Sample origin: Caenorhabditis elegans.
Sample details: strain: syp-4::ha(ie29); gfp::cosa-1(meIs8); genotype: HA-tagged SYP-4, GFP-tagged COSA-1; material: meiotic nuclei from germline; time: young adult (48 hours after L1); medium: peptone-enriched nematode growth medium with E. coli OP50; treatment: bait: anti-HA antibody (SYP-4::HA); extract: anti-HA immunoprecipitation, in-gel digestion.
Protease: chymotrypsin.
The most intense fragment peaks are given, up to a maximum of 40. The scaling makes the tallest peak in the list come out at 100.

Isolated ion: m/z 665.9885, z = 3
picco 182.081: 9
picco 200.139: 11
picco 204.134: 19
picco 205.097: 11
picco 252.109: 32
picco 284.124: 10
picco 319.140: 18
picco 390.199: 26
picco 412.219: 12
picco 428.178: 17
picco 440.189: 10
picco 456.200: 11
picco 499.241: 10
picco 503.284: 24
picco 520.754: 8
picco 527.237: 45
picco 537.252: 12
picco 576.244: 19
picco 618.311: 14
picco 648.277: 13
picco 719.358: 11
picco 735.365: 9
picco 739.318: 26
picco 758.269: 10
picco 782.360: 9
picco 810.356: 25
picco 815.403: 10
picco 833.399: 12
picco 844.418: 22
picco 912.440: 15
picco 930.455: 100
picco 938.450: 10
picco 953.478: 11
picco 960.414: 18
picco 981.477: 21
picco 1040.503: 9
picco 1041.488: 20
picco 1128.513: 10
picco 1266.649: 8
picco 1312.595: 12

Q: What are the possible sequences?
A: HNGFAPDAKQPNTDLGEGK - 0.99

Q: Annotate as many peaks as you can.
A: {"930.455": "y9", "527.237": "b5", "252.109": "b2", "390.199": "y4", "739.318": "b7", "810.356": "b8", "503.284": "y5", "844.418": "y16 2+", "1041.488": "y10-NH3", "204.134": "y2", "319.140": "NGF internal", "428.178": "PNTD internal", "912.440": "y9-H2O", "618.311": "y6", "833.399": "y8", "412.219": "PDAK internal", "456.200": "b4", "205.097": "GF internal", "200.139": "AK internal", "719.358": "y7", "938.450": "b9", "284.124": "APD internal", "499.241": "a5", "782.360": "a8", "1040.503": "y10-H2O", "735.365": "y14 2+", "520.754": "y10-H2O 2+"}

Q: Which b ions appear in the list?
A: b2, b4, b5, b7, b8 and b9.